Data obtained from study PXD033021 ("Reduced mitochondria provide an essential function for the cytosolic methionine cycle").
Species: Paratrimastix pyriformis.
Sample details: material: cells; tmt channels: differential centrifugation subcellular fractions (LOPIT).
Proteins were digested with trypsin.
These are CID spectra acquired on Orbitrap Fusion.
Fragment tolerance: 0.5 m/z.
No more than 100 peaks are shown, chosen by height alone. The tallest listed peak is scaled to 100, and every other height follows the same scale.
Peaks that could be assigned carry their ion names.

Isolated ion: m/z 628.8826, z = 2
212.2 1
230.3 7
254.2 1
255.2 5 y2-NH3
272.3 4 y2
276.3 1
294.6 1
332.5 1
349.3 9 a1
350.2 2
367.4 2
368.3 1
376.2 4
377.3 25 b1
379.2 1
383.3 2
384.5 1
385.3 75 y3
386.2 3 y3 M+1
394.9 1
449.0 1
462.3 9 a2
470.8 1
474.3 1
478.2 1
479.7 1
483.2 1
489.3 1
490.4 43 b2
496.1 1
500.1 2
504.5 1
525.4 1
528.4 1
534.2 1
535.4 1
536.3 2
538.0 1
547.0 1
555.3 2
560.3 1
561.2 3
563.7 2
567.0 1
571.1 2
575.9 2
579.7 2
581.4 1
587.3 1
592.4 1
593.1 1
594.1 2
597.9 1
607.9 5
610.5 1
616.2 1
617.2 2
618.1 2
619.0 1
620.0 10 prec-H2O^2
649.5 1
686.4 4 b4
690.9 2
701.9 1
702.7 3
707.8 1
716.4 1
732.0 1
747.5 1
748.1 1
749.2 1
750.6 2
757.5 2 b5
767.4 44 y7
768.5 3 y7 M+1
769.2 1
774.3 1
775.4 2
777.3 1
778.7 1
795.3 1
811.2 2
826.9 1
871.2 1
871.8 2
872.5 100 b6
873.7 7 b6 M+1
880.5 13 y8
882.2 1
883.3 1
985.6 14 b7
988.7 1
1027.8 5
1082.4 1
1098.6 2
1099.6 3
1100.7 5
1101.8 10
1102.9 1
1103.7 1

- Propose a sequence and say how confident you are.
  [+229.1629]-FIPVADLPR, secure, 99%

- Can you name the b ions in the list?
  b1, b2, b4, b5, b6 and b7.

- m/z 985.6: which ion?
  m/z 985.6 is identified as b7, representing the first 7 residues (FIPVADL), charge 1+.

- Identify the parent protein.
  Acyl-CoA synthetase (PAPYR_4350, A0ABQ8UNM6), residues 55 to 63.

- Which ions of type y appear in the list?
  y2, y3, y7 and y8.